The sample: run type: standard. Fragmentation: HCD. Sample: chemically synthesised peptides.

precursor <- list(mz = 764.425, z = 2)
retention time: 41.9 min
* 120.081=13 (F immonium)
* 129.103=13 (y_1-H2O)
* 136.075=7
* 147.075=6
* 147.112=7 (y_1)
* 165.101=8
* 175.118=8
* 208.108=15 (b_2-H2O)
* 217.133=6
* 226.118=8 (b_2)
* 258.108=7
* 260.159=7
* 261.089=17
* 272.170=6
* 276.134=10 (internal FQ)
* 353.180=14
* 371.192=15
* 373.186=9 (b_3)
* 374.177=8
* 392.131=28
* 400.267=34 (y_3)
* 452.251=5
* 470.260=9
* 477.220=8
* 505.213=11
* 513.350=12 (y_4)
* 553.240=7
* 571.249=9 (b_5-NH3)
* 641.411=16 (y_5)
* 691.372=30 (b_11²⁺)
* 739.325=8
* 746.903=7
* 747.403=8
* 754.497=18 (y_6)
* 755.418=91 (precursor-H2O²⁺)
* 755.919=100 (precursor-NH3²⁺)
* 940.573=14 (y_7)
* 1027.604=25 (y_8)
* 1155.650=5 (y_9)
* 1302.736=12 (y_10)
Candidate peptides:
1. QPFQSWLQIPRK: confident
Formula: C72H110N20O17 | Monoisotopic mass: 1526.8358 Da | Share of listed intensity explained: 69% | Precursor neutral mass: 1526.835 Da